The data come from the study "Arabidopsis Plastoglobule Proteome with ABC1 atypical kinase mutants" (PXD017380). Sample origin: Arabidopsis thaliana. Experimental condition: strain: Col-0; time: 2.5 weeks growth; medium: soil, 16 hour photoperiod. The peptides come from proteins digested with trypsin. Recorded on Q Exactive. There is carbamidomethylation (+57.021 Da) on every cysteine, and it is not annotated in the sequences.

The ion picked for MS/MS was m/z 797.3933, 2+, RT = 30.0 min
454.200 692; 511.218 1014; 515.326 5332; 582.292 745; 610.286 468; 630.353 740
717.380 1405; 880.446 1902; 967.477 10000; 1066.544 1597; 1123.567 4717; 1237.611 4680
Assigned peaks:
- 515.326: y5
- 630.353: y6 +D
- 717.380: y7 +S
- 880.446: y8 +Y
- 967.477: y9 +S
- 1066.544: y10 +V
- 1123.567: y11 +G
- 1237.611: y12 +N
- 454.200: b5-NH3
- 511.218: b6-NH3
- 610.286: b7-NH3
Match: GGELNGVSYSDPATVK
Confidence: near certain
Competing matches: nothing close
Mass error: +2.4 ppm
Bonds covered: 8 of 15
Protein match: Photosystem II CP47 reaction center protein (psbB, P56777)
Position in protein: 403-418
Taxon: Arabidopsis thaliana
Measured neutral mass: 1592.772 Da
Peptide ends: one end was not made by the enzyme